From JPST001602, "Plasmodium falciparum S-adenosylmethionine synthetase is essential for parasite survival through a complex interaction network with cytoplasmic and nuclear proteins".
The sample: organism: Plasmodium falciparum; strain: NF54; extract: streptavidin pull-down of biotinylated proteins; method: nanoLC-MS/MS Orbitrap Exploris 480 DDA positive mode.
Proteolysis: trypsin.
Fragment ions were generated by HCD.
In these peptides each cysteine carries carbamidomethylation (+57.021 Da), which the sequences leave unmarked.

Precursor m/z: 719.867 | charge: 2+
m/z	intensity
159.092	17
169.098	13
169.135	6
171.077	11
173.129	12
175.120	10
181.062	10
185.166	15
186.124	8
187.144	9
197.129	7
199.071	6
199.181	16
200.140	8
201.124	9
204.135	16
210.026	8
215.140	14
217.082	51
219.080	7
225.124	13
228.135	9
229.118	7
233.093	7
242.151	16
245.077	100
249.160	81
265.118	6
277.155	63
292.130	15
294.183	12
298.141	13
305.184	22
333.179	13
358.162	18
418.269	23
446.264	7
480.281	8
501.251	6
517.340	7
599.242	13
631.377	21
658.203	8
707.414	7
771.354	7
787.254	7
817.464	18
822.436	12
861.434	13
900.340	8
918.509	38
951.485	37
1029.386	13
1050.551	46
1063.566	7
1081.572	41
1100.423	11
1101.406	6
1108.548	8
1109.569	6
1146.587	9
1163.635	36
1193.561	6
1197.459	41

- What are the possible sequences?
  DEIYTWNVLTGK
Certainty: 99%

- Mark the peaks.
  immonium W (159.092), y2-H2O (186.124), y2 (204.135), a2 (217.082), b2 (245.077), y3 (305.184), b3 (358.162), y4 (418.269), internal TWNV (501.251), y5 (517.340), y6 (631.377), y7 (817.464), y8 (918.509), y9-H2O (1063.566), y9 (1081.572)

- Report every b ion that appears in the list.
  b2 and b3.

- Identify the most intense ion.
  The identity of the m/z 245.077 peak is b2: the first 2 residues (DE), charge 1+.